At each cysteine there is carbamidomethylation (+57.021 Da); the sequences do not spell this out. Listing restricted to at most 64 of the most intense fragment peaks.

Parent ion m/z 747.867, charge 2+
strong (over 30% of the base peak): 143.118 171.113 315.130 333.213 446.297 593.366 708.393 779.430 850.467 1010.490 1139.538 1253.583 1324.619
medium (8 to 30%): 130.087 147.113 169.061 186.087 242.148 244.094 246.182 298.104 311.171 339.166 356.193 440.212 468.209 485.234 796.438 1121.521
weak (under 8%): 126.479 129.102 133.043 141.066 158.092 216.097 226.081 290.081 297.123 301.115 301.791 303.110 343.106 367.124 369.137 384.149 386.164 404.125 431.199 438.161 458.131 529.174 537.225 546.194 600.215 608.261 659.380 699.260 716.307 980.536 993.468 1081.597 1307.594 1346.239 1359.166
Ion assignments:
y(9) 1010.490
y(8) 850.467
y(7) 779.430
a(2) 143.118
y(6) 708.393
b(2) 171.113
y(5) 593.366
y(3) 333.213
y(4) 446.297
y(10) 1139.538
int ANE 315.130
y(11) 1253.583
y(12) 1324.619
y(1) 147.113
int AN 186.087
b(3) 242.148
int NE 244.094
b(5)-NH3 468.209
b(5) 485.234
y(10)-H2O 1121.521
y(1)-NH3 130.087
y(2) 246.182
b(4)-NH3 339.166
b(4) 356.193
y(9)-NH3 993.468
int NEC 404.125
int CAA 303.110
y(1)-H2O 129.102
int AN-CO 158.092
y(12)-NH3 1307.594
int NE-H2O 226.081
immonium C(cam) 133.043
int EC 290.081
int NE-CO 216.097
b(7) 716.307
Peptide: AVANECAAN[Deamidated]FISVK 99%
Calculated monoisotopic mass: 1493.7184 Da | Share of listed intensity explained: 86% | Bonds covered: 12 of 13 | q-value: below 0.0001 | Protein's organism: Sordaria macrospora | Observed mass: 1493.719 Da

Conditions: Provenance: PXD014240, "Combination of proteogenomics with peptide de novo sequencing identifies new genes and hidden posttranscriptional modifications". Organism of origin: Sordaria macrospora. Conditions of this sample: strain: R19027 (wild type); genotype: wild type; genome: PRJNA391581; material: mycelium; time: 7 days; medium: BMM liquid medium; method: trypsin digestion, pH 8. The peptides come from proteins digested with trypsin.